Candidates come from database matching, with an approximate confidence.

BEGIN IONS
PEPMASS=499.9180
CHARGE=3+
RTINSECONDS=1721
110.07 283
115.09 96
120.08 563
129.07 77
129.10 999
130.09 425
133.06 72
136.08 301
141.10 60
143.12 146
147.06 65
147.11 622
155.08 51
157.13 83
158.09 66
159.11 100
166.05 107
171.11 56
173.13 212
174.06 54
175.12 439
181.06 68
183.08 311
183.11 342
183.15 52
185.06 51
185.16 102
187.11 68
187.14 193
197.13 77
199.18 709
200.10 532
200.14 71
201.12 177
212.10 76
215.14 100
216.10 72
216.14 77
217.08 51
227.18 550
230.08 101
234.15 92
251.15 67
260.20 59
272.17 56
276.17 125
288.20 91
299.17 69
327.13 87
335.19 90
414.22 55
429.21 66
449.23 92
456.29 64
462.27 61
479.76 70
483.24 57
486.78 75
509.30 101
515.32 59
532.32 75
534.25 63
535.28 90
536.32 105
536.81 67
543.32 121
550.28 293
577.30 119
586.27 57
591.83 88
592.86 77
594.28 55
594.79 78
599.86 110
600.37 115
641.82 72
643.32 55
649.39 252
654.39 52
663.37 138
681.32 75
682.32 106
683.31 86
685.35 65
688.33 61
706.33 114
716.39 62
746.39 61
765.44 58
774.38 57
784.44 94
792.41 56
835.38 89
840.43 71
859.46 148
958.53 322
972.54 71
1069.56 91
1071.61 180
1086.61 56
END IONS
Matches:
  KSVFDEELTNTSK [99%]
PTMs: none
Molecular formula: C64H104N16O25
Calculated mass: 1496.7359 Da
Bond coverage: 10 of 12
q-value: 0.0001
From protein: Probable ATP-dependent RNA helicase DDX27 (DDX27, Q96GQ7)
Measured neutral mass: 1496.732 Da
Residues the ladder does not order: K1-S2, V3-F4
Ions assigned: 147.11 y1 +K, 234.15 y2 +S, 335.19 y3 +T, 449.23 y4 +N, 550.28 y5 +T, 663.37 y6 +L, 792.41 y7 +E, 216.14 b2 +KS, 462.27 b4 +VF, 577.30 b5 +D, 835.38 b7 +EE, 129.10 y1-H2O, 130.09 y1-NH3, 688.33 b6-H2O, 120.08 immonium F

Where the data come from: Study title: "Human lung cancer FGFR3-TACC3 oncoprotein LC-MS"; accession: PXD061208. The biological source of the sample is Homo sapiens. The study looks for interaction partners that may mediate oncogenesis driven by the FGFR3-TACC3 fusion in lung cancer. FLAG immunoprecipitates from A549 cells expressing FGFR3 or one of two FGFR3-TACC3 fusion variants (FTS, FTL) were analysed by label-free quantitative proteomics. Sample conditions: strain: A549; material: cell lysate immunoprecipitate; genotype: FGFR3 overexpression; extract: anti-FLAG immunoprecipitation. Cleaved with trypsin. MS/MS on Orbitrap Exploris 480, fragmentation by HCD.